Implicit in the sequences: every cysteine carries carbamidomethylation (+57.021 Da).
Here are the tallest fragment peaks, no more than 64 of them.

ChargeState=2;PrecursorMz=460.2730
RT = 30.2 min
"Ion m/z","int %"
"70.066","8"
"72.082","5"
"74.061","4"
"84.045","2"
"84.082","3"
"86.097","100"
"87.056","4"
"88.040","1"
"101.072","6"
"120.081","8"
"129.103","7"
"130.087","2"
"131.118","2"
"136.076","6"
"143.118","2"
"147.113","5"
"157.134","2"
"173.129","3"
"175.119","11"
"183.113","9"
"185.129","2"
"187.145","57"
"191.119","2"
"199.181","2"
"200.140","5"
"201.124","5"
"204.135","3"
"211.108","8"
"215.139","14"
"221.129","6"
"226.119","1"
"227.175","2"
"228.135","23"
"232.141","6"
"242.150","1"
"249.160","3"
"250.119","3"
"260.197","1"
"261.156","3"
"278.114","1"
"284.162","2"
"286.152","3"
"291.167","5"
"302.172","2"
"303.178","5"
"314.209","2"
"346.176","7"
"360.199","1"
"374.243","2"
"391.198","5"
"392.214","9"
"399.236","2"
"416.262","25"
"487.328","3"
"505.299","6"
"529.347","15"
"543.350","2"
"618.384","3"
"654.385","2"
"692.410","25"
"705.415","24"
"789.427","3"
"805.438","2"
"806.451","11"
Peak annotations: 175.119 = y1, 303.178 = y2, 416.262 = y3, 529.347 = y4, 692.410 = y5, 806.451 = y6, 228.135 = b2, 391.198 = b3, 286.152 = y2-NH3, 399.236 = y3-NH3, 789.427 = y6-NH3, 211.108 = b2-NH3, 200.140 = a2, 199.181 = int(IL-CO), 227.175 = int(IL), 242.150 = int(LQ), 250.119 = int(NY-CO), 278.114 = int(NY), 84.045 = imm(Q-NH3), 86.097 = imm(L/I), 87.056 = imm(N), 101.072 = imm(Q), 136.076 = imm(Y)
Assignment: LNYILQR (0.99)
Mods: none
Elemental formula: C42H70N12O11
Mass error: +3.0 ppm
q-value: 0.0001
From protein: Ubiquinone biosynthesis O-methyltransferase (ubiG, Q7N2M5)
Order not fixed by the main ion series: none
Likely interfering peptide: TLSLITSGK, charge 2, m/z 460.28; its peaks: 147.113 = y1, 204.135 = y2, 215.139 = b2, 291.167 = y3, 302.172 = b3, 392.214 = y4, 505.299 = y5, 618.384 = y6, 705.415 = y7

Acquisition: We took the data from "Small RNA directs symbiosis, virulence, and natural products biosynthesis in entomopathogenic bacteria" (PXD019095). Source species: Photorhabdus laumondii. Proteolytic enzyme: trypsin. Source instrument: Q Exactive.